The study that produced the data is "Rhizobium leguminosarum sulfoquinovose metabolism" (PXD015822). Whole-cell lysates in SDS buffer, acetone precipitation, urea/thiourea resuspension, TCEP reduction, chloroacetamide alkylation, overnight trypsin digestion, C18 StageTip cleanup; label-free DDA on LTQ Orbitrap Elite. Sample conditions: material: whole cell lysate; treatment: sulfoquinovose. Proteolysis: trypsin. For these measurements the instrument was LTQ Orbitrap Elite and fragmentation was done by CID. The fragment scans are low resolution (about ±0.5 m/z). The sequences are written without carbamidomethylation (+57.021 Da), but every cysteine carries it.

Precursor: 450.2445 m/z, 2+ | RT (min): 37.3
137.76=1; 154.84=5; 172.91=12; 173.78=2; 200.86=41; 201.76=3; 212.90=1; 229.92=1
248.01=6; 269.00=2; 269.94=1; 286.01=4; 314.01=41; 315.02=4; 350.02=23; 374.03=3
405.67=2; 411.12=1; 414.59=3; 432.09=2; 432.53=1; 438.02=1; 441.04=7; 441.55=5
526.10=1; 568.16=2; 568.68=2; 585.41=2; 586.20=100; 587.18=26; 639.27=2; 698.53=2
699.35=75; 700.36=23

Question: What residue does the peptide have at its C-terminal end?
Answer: K = lysine.

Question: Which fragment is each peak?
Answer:
374.03 → y4
586.20 → y6 +PD
699.35 → y7 +L
350.02 → y7^2
414.59 → y8^2 +E
200.86 → b2 +AE
314.01 → b3 +L
639.27 → b6 +PDL
568.16 → y6-H2O
172.91 → a2
286.01 → a3
441.04 → precursor-H2O^2
587.18 → y6 iso1
700.36 → y7 iso1

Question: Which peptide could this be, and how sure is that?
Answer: AELPDLGGK
Confidence in the match: 99%